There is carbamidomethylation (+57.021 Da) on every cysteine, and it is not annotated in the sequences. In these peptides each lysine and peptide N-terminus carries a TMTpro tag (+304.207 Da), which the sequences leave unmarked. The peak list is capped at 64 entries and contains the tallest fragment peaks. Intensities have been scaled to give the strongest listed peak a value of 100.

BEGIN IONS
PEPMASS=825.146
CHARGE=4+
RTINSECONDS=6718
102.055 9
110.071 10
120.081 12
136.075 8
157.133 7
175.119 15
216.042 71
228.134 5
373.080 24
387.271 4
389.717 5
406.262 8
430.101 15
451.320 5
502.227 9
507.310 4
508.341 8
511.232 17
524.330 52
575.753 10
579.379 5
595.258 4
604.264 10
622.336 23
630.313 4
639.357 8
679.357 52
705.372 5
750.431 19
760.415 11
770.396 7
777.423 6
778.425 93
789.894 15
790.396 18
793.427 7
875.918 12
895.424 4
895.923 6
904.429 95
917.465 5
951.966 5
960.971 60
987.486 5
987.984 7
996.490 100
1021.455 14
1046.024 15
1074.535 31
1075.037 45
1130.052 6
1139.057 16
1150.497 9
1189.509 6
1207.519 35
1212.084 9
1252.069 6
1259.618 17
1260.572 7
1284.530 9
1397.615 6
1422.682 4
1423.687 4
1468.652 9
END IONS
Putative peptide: TTDGVY[+79.9663]EGVAIGGDRYPGSTFMDHVLR
P(correct): 99%
Modified residues: phosphorylation on Y6; Formula: C135[13C]7H219N36[15N]2O48PS; Calculated monoisotopic mass: 3296.5498 Da; Share of listed intensity explained: 88%; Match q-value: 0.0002; Source protein: ATP-citrate synthase (ACLY, P53396); Location: 677-703
Identified fragments:
imm(E) 102.055
imm(H) 110.071
imm(F) 120.081
imm(Y) 136.075
y1 175.119
imm(Y(ph)) 216.042
internal GVA 228.134
internal Y[+79.9663]E 373.080
y3 387.271
b1 406.262
internal Y[+79.9663]EG 430.101
b2 507.310
y4 524.330
b3 622.336
y11++ 630.313
y5 639.357
b4 679.357
a5 750.431
b5-H2O 760.415
y6 770.396
b5 778.425
y13++ 789.894
y13++ M+1 790.396
y15++ 875.918
y16-H2O++ 895.424
y16-NH3++ 895.923
y16++ 904.429
y7 917.465
y17-H2O++ 951.966
y17++ 960.971
y18-H2O++ 987.486
y18-NH3++ 987.984
y18++ 996.490
b6 1021.455
y19++ 1046.024
y20++ 1074.535
y20++ M+1 1075.037
y21-H2O++ 1130.052
y21++ 1139.057
b7 1150.497
b8-H2O 1189.509
b8 1207.519
y22-NH3++ 1252.069
y11 1259.618
y22++ 1260.572
y12 1422.682
y12 M+1 1423.687

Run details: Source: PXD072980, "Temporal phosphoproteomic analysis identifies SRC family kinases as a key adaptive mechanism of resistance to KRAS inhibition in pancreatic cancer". Sample species: Homo sapiens. Experimental condition: material: pancreatic cancer cells. The protease here was trypsin. Mass spectrometer: Orbitrap Exploris 480. Fragmentation method: HCD.